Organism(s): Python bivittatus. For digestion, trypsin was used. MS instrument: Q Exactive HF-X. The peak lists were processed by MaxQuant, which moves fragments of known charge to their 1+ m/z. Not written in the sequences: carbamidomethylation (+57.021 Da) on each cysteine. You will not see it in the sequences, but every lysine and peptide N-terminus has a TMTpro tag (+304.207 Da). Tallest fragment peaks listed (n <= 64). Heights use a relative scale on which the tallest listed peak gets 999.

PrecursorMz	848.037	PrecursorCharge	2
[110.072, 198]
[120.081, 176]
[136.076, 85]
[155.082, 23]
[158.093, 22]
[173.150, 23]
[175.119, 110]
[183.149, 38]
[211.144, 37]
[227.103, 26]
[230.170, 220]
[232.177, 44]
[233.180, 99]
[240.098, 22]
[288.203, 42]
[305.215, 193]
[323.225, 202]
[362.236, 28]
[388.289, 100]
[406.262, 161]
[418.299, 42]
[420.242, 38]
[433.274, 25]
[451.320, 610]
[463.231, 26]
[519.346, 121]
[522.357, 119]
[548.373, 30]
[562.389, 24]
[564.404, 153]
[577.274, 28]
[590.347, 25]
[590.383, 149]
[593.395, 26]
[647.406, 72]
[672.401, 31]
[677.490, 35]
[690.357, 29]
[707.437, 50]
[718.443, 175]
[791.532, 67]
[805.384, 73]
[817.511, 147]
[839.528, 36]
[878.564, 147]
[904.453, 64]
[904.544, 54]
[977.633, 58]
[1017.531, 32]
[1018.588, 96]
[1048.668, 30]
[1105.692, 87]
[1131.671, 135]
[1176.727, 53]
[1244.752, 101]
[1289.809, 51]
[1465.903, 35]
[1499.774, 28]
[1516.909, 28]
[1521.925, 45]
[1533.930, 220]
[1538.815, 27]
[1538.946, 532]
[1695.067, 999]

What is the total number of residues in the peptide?
Number of residues: 11.

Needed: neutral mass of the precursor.
1694.059 Da [(m/z − 1.00728) × 2].

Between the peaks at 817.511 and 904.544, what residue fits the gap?
The gap amounts to 87.033; the matching residue is serine (S) at residue mass 87.032.

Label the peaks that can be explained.
451.320 y1 +K, 564.404 y2 +L, 677.490 y3 +L, 791.532 y4 +N, 878.564 y5 +S, 977.633 y6 +V, 1048.668 y7 +A, 1105.692 y8 +G, 1176.727 y9 +A, 1289.809 y10 +L, 406.262 b1 +T, 519.346 b2 +L, 590.383 b3 +A, 647.406 b4 +G, 718.443 b5 +A, 817.511 b6 +V, 904.544 b7 +S, 1018.588 b8 +N, 1131.671 b9 +L, 1244.752 b10 +L, 562.389 a3, 839.528 prec-NH3^2, 1695.067 prec, 305.215 intact tag

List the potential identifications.
1. TLAGAVSNLLK (confidence 99%)